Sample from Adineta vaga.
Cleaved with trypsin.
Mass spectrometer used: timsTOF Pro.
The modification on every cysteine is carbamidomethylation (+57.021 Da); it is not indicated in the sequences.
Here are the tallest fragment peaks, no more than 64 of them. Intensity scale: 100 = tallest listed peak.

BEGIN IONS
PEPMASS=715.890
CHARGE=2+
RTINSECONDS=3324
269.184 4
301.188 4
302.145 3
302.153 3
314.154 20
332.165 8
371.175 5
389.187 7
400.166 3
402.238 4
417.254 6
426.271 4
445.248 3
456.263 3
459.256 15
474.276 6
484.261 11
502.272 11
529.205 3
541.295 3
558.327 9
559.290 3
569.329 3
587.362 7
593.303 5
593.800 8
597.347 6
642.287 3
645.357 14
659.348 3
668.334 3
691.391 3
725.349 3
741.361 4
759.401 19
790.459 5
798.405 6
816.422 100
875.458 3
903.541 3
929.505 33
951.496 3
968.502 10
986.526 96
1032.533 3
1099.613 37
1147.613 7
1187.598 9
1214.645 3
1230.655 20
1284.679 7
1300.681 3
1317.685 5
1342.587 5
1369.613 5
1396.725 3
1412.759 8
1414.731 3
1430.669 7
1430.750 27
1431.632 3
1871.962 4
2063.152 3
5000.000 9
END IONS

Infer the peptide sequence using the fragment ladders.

Precursor m/z 715.890, charge 2+, neutral mass 1429.765 Da.

y series, C-terminal end first, starting from the mass of water plus a proton (19.018):
y ion 301.188: +282.170 = a gap, left open
y ion 402.238: +101.050 = T
y ion 459.256: +57.018 = G
y ion 558.327: +99.071 = V
y ion 645.357: +87.030 = S
y ion 759.401: +114.044 = N
y ion 816.422: +57.021 = G
y ion 929.505: +113.083 = L/I
y ion 986.526: +57.021 = G
y ion 1099.613: +113.087 = L/I
y ion 1230.655: +131.042 = M
y ion 1317.685: +87.030 = S
Final y -> MH+: 113.09 = L/I

The b ladder begins at 1.007 (a proton) and is read from the N-terminus:
b ion 332.165: +331.158 = a gap, left open
b ion 445.248: +113.083 = L/I
b ion 502.272: +57.024 = G
b ion 1187.598: +685.326 = a gap, left open
Last b ion to MH+ minus water: 225.16 = perhaps K + P (order unknown)

Across the two ladders, b 1187.598 to the complement of y 301.188: 57.01 = G

Combined: LSMLGLGNSVGTG(225.16 Da). These steps give only the mass of each gap. Leu and Ile weigh the same, so both are written L.

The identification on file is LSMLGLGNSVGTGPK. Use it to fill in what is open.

225.16 Da is PK, whose residues add up to 225.148.
Its calculated mass is 1429.760 Da, and the precursor gives 1429.765.

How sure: 99%
Assigned peaks: 301.188 y3 | 302.153 internal MLG | 314.154 b3-H2O | 332.165 b3 | 389.187 internal SMLG | 402.238 y4 | 417.254 a4 | 445.248 b4 | 459.256 y5 | 474.276 a5 | 484.261 b5-H2O | 502.272 b5 | 541.295 y6-NH3 | 558.327 y6 | 597.347 b6-H2O | 645.357 y7 | 659.348 y14++ | 759.401 y8 | 798.405 y9-H2O | 816.422 y9 | 929.505 y10 | 986.526 y11 | 1099.613 y12 | 1187.598 b13 | 1230.655 y13 | 1284.679 b14 | 1317.685 y14